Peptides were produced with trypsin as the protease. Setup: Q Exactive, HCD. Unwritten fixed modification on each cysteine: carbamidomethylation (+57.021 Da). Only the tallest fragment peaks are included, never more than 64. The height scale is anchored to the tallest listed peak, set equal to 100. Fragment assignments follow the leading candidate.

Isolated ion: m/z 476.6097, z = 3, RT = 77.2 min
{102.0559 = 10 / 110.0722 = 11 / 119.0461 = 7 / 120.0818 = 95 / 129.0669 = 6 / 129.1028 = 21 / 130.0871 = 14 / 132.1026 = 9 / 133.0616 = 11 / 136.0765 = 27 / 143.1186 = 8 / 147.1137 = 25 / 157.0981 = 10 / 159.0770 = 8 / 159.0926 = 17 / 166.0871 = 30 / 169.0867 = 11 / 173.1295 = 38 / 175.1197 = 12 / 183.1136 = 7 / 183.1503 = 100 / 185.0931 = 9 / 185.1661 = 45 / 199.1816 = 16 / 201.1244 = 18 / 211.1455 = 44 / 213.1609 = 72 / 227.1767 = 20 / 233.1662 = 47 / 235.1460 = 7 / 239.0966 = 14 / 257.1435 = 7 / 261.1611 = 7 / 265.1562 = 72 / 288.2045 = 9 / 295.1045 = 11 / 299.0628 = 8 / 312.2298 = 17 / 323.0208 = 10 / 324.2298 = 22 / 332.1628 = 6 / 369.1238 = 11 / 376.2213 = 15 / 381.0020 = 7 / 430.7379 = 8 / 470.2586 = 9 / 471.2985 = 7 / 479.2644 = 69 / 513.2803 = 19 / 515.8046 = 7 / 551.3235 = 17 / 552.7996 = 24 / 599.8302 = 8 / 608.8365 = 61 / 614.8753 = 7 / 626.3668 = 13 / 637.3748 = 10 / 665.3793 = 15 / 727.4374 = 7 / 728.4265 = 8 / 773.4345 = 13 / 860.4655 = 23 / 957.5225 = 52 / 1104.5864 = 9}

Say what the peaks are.
147.1137 [y1], 376.2213 [y3], 513.2803 [y4], 257.1435 [y4^2+], 626.3668 [y5], 773.4345 [y6], 860.4655 [y7], 430.7379 [y7^2+], 957.5225 [y8], 479.2644 [y8^2+], 1104.5864 [y9], 552.7996 [y9^2+], 211.1455 [b2], 324.2298 [b3], 471.2985 [b4], 129.1028 [y1-H2O], 130.0871 [y1-NH3], 470.2586 [y8-H2O^2+], 637.3748 [b6-H2O], 183.1503 [a2], 157.0981 [int(PS-CO)], 185.0931 [int(PS)], 199.1816 [int(IL-CO)], 227.1767 [int(IL)], 233.1662 [int(LF-CO)], 261.1611 [int(LF)], 332.1628 [int(FPS)], 110.0722 [immonium H], 120.0818 [immonium F]

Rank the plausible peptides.
PILFPSFIHTQK
Estimated confidence: confident, 99%
Alternative assignments: none